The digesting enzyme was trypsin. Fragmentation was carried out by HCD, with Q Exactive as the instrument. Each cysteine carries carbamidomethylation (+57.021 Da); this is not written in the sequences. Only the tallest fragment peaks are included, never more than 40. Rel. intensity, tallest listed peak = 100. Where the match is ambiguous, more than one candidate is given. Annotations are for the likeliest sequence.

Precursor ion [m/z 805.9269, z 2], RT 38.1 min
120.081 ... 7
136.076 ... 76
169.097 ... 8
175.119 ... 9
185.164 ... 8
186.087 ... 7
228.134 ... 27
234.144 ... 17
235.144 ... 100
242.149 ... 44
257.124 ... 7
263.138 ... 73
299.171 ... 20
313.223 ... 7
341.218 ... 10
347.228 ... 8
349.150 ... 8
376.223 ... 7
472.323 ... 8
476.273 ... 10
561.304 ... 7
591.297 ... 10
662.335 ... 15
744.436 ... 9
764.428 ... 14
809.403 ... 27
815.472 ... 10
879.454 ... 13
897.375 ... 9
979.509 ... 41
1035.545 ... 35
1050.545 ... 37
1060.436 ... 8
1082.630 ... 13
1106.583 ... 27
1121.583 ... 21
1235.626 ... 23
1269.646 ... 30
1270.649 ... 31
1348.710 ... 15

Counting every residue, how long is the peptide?
Residue count: 15.

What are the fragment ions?
234.144 [y2 +SK], 347.228 [y3 +I], 476.273 [y4 +E], 591.297 [y5 +D], 662.335 [y6 +A], 809.403 [y7 +F], 979.509 [y9 +GL], 1050.545 [y10 +A], 1121.583 [y11 +A], 1235.626 [y12 +N], 1348.710 [y13 +I], 263.138 [b2 +YV], 376.223 [b3 +I], 561.304 [b5 +NA], 235.144 [a2], 186.087 [int(NA)], 228.134 [int(IN)], 257.124 [int(NAA)], 299.171 [int(INA)], 120.081 [imm. F], 136.076 [imm. Y]

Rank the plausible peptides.
YVINAAGLFADEISK (confidence 99%)
Probably mixed in: GAIVYAGVDYEAILR (2+), giving 175.119 [y1], 242.149 [b3], 341.218 [b4], 472.323 [y4], 764.428 [y6], 879.454 [y7], 1035.545 [y9], 1106.583 [y10], 1269.646 [y11]